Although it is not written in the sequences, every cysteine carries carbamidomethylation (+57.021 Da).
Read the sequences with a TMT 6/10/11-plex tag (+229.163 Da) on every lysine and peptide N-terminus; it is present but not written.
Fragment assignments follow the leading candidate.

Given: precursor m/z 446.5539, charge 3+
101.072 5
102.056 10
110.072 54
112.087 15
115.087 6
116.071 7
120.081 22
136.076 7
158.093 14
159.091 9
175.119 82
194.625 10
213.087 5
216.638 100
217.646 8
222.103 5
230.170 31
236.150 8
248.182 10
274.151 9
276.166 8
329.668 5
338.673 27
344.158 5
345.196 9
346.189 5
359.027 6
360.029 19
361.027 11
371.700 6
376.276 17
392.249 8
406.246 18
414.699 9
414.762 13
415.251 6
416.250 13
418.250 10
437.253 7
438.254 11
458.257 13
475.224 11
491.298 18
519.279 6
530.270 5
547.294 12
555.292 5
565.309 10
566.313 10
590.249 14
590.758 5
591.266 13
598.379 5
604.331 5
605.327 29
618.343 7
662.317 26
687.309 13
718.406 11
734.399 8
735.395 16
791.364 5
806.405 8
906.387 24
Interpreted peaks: 175.12 y1+; 216.64 y3++; 274.15 y4++; 338.67 y5++; 416.25 b1+; 547.29 b2+; 662.32 b3+; 791.36 b4+; 906.39 b5+; 158.09 y1-NH3+; 530.27 y4-NH3+; 329.67 y5-H2O++; 102.06 E immonium; 112.09 R-NH3 immonium; 159.09 W immonium; 230.17 whole tag
Suggested sequence: WMDEDTRR (0.99)
Molecular formula: C53[13C]4H89N16[15N]O18S
Calculated mass: 1336.6397 Da
Precursor error: +0.1 ppm
Matched intensity: 42%
Bonds covered: 6 of 7
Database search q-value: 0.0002
Protein's organism: Rattus norvegicus
Measured neutral mass: 1336.640 Da
Residues the ladder does not order: T6-R7

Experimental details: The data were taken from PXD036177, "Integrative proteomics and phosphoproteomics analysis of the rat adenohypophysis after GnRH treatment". Organism: Rattus norvegicus. The sample: material: adenohypophysis; multiplexed conditions: negative control and GnRH (gonadorelin) treated. The proteins were cleaved with trypsin. Fragmentation: HCD; instrument: Q Exactive HF.